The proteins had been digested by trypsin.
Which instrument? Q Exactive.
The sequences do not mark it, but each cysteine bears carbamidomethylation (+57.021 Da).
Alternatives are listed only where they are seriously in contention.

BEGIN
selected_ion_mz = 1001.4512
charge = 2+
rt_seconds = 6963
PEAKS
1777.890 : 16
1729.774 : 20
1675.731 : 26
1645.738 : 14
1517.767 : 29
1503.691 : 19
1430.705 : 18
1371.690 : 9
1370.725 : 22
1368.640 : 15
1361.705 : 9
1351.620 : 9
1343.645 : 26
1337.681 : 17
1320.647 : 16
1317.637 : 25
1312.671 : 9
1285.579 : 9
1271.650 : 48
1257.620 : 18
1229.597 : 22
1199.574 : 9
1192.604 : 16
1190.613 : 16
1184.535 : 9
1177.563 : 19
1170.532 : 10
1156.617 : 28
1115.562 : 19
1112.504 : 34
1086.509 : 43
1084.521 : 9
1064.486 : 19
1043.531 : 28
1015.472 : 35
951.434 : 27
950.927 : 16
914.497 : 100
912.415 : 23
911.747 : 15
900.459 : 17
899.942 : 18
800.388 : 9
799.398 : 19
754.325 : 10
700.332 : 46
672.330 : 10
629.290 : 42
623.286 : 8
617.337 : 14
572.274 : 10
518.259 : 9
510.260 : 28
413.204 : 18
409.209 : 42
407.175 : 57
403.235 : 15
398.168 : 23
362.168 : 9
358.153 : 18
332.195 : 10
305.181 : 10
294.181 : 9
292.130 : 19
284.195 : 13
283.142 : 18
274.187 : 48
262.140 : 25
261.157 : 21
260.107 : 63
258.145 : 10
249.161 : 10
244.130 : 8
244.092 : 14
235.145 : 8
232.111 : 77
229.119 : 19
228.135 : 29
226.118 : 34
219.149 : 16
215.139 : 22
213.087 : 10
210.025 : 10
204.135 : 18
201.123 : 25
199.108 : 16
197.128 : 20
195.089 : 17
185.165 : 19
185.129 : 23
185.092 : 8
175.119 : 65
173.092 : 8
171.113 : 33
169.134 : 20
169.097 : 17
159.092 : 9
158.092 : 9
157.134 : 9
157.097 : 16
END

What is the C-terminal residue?
K, that is, lysine.

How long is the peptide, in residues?
Residue count: 19.

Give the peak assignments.
262.140 = y2; 409.209 = y3; 572.274 = y4; 629.290 = y5; 700.332 = y6; 799.398 = y7; 1015.472 = y9; 1086.509 = y10; 1343.645 = y13; 672.330 = y13++; 1503.691 = y14; 1675.731 = y16; 950.927 = y18++; 199.108 = b2; 244.130 = y2-H2O; 171.113 = a2; 951.434 = y18++ isotope

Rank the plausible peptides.
TPQGDCSGLASEVAGYFDK
Conf.: 0.99

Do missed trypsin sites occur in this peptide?
Zero missed sites.

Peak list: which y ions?
y2, y3, y4, y5, y6, y7, y9, y10, y13, y14, y16 and y18.

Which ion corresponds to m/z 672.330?
That's y13++ at m/z 672.330, in other words the last 13 residues (SGLASEVAGYFDK), charge 2+.